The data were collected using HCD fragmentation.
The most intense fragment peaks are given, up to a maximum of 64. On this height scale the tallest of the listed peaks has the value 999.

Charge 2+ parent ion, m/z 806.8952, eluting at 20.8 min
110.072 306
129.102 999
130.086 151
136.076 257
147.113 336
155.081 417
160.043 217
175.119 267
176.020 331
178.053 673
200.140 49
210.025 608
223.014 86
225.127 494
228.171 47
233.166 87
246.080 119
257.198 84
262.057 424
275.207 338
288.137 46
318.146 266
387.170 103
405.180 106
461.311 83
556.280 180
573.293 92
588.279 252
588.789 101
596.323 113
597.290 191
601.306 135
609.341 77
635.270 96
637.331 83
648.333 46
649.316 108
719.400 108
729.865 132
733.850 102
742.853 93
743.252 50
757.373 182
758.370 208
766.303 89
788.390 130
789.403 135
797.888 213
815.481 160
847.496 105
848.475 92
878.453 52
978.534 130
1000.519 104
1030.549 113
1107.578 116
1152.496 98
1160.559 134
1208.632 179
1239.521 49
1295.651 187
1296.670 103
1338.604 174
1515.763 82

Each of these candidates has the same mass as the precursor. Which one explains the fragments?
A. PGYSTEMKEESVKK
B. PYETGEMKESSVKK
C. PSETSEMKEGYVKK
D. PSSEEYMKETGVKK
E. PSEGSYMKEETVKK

(A)
Number of matched b and y ions: 22 for A, 9 for B, 7 for C, 7 for D and 7 for E.

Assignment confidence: secure, 99%
What each peak is: y1 (147.113) | y2 (275.207) | y4 (461.311) | y6 (719.400) | y7 (847.496) | y8 (978.534) | y9 (1107.578) | y10 (1208.632) | y11 (1295.651) | y11(2+) (648.333) | y12(2+) (729.865) | y13 (1515.763) | y13(2+) (758.370) | b2 (155.081) | b3 (318.146) | b4 (405.180) | b6 (635.270) | b7 (766.303) | b10 (1152.496) | b11 (1239.521) | b12 (1338.604) | b13(2+) (733.850) | y1-H2O (129.102) | y1-NH3 (130.086) | y2-H2O (257.198) | b4-H2O (387.170) | parent-H2O(2+) (797.888) | immonium Y (136.076)